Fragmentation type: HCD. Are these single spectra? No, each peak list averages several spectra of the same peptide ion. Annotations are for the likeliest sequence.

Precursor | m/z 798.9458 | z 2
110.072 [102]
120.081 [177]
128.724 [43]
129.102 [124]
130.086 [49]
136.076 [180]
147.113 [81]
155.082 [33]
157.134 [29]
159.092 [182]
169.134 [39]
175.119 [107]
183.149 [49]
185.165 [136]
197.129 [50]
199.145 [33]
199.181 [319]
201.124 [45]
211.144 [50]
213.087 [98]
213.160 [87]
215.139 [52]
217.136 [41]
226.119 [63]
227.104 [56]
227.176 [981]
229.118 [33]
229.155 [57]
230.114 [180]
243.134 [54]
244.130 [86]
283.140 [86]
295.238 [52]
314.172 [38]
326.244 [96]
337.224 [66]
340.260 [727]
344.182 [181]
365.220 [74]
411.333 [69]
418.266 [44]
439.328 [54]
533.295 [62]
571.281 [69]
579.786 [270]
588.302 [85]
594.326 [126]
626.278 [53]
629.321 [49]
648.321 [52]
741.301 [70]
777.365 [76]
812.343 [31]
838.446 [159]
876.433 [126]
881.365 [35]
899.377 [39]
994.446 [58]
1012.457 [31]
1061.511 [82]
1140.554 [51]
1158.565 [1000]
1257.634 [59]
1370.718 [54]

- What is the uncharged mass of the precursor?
  Taking the proton mass 1.00728 off the m/z and then multiplying by 2 gives 1595.877 Da.

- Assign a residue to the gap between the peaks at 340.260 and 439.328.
  The peaks are 99.068 apart, matching valine (V) with residue mass 99.068.

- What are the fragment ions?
  129.10 → y1-H2O
130.09 → y1-NH3
147.11 → y1
155.08 → internal PG
169.13 → internal VP-CO
185.17 → internal LV-CO
197.13 → internal VP
199.18 → a2
201.12 → internal SI
213.16 → internal LV
227.18 → b2
229.12 → internal VE
283.14 → internal PGQ
326.24 → internal ILV
340.26 → b3
411.33 → a4
418.27 → y4
439.33 → b4
533.30 → y5
579.79 → y11^2+
626.28 → internal PGQVED
629.32 → y12^2+
648.32 → y6
777.37 → y7
876.43 → y8
1061.51 → y10
1140.55 → y11-H2O
1158.57 → y11
1257.63 → y12
1370.72 → y13

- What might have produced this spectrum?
  IILVPGQVEDDASIK - 0.99

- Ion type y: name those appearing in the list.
  y1, y4, y5, y6, y7, y8, y10, y11, y12 and y13.

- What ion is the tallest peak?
  The ion y11 gives the peak at m/z 1158.565; it corresponds to the last 11 residues (PGQVEDDASIK), charge 1+.